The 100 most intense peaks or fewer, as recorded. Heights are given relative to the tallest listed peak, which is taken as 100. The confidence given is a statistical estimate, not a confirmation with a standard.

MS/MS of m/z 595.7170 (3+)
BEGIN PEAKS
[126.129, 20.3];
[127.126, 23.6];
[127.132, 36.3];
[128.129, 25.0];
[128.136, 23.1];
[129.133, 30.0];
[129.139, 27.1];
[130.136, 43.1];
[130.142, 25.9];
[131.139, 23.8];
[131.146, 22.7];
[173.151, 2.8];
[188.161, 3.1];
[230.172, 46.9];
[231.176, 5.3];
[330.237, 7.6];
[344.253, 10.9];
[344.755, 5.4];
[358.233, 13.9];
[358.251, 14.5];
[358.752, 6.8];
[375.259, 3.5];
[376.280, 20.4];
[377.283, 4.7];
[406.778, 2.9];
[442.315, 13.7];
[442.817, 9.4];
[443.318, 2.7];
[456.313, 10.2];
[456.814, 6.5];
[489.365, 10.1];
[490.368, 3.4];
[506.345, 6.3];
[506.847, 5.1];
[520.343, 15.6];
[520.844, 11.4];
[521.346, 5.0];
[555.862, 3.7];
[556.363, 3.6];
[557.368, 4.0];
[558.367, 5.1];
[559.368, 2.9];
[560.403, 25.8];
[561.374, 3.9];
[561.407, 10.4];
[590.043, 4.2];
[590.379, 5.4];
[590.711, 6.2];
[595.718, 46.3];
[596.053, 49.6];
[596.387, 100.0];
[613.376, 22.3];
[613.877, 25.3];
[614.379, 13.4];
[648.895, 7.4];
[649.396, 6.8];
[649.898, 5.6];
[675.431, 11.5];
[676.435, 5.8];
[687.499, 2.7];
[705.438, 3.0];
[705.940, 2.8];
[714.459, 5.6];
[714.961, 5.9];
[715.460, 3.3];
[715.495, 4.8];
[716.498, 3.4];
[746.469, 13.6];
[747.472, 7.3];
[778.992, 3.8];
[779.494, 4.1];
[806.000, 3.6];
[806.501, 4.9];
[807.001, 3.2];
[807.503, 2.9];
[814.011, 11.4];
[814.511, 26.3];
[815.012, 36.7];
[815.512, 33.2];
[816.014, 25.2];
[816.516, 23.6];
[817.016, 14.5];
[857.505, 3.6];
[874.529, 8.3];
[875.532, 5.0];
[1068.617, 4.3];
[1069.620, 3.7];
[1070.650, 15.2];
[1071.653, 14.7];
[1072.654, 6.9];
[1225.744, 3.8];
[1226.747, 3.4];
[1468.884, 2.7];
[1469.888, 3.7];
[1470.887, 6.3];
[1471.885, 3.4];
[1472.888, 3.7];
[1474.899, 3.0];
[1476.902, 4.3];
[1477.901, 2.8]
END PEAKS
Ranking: {"(tmt)-QK(tmt)PVQADALK(tmt)": 0.99}
Formula: C72[13C]12H144N17[15N]3O21 | Share of listed intensity explained: 75% | Bond coverage: 9 of 9 | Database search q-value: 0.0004 | From protein: Putative cell wall binding repeat 2-containing protein (Dhaf_4483, B8FWI6) | Observed mass: 1784.129 Da | Stretches of unproven order: none
Ions assigned: 126.129 -> reporter, 127.126 -> reporter, 127.132 -> reporter, 128.129 -> reporter, 128.136 -> reporter, 129.133 -> reporter, 129.139 -> reporter, 130.136 -> reporter, 130.142 -> reporter, 131.139 -> reporter, 131.146 -> reporter, 230.172 -> intact tag, 231.176 -> intact tag iso1, 330.237 -> a1, 358.233 -> b1, 358.251 -> b2 2+, 358.752 -> b2 2+ iso1, 376.280 -> y1, 377.283 -> y1 iso1, 406.778 -> b3 2+, 456.313 -> b4 2+, 456.814 -> b4 2+ iso1, 489.365 -> y2, 490.368 -> y2 iso1, 520.343 -> b5 2+, 520.844 -> b5 2+ iso1, 521.346 -> b5 2+ iso2, 555.862 -> b6 2+, 556.363 -> b6 2+ iso1, 560.403 -> y3, 561.407 -> y3 iso1, 590.043 -> parent-NH3 3+, 590.379 -> parent-NH3 3+ iso1, 590.711 -> parent-NH3 3+ iso2, 595.718 -> parent 3+, 596.053 -> parent 3+ iso1, 596.387 -> parent 3+ iso2, 613.376 -> b7 2+, 613.877 -> b7 2+ iso1, 614.379 -> b7 2+ iso2, 648.895 -> b8 2+, 649.396 -> b8 2+ iso1, 649.898 -> b8 2+ iso2, 675.431 -> y4, 676.435 -> y4 iso1, 687.499 -> a2, 705.438 -> b9 2+, 705.940 -> b9 2+ iso1, 714.459 -> y9 2+, 714.961 -> y9 2+ iso1, 715.460 -> y9 2+ iso2, 715.495 -> b2, 716.498 -> b2 iso1, 746.469 -> y5, 747.472 -> y5 iso1, 857.505 -> y6-NH3, 874.529 -> y6, 875.532 -> y6 iso1, 1070.650 -> y8, 1071.653 -> y8 iso1, 1072.654 -> y8 iso2, 1225.744 -> b7, 1226.747 -> b7 iso1

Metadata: In terms of species, the sample is from Desulfitobacterium hafniense DCB-2. The sample: strain: DCB-2; material: cells; extract: OFF-Gel peptide fraction; fraction: 11. Digest: trypsin. Instrument: Orbitrap Fusion Lumos (fragmentation by HCD).